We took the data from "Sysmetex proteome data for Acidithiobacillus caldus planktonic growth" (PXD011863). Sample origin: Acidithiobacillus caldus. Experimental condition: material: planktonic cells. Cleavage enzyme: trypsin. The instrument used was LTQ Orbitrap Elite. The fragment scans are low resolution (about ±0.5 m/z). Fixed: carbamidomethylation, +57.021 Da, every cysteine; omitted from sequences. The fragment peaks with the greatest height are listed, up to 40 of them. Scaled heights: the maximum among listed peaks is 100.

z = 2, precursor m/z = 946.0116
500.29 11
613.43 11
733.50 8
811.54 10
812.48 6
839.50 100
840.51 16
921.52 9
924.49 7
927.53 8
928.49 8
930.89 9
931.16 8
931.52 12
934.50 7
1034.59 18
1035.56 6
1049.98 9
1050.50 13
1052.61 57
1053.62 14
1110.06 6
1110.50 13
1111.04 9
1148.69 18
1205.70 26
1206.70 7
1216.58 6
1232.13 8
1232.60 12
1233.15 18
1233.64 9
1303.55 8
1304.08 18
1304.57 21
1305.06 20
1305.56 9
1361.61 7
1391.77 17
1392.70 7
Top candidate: LGLESGEGPVLPELPDIR
Confidence: fairly high, 90%
Next best: none found
Error: -0.6 ppm
Intensity explained: 50%
Residues whose order the peaks leave open: L1-E7, P9-L11, P12-E13, L14-R18
Peak assignments:
- 613.43: y5+
- 839.50: y7+
- 1148.69: y10+
- 1205.70: y11+
- 1052.61: b11+
- 934.50: y8-H2O+
- 921.52: b10-H2O+
- 500.29: y4+ or b5+
- 1034.59: b11-H2O+ or y9-NH3+
- 1391.77: y13+ or b14+
- 1053.62: b11+ M+1
- 1206.70: y11+ M+1